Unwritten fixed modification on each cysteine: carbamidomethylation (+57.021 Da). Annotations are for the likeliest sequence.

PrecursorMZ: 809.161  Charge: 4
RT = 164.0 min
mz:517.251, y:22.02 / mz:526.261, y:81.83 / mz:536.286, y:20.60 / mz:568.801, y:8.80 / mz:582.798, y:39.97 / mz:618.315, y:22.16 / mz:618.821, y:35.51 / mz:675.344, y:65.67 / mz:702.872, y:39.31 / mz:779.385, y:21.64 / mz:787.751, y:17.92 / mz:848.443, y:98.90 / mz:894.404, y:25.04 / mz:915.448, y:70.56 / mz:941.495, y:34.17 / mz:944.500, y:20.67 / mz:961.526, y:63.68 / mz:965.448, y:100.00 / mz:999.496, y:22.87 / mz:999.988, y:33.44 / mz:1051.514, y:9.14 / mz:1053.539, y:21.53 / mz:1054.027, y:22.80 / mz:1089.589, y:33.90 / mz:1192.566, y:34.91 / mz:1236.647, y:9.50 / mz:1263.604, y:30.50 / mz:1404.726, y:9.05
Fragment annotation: 848.443 [y(7)], 961.526 [y(8) +L], 1089.589 [y(9) +Q], 1236.647 [y(10) +F], 618.821 [y(10)^2], 1404.726 [y(12) +PA], 702.872 [y(12)^2], 1053.539 [y(19)^2], 536.286 [b(5)], 944.500 [b(9)], 915.448 [b(18)^2], 999.496 [b(20)^2 +PA]
Best hit: GELHVISAHPSPMLSASDPAFQLSDTIEKR
Confidence: 0.90
Modifications: none; Formula: C141H225N39O46S; Matched intensity: 44%
Apparently also in the isolation window: LLHFHMGSQIANLADYQHGFK, charge 3, m/z 809.74; its peaks: 779.385 [y(6)], 894.404 [y(7)], 965.448 [y(8)], 1051.514 [b(9)], 1192.566 [y(10)], 1263.604 [y(11)]

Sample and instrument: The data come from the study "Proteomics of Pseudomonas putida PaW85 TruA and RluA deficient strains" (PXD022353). Sample source (organism): Pseudomonas putida KT2440. enzyme=trypsin. Measured on LTQ Orbitrap XL.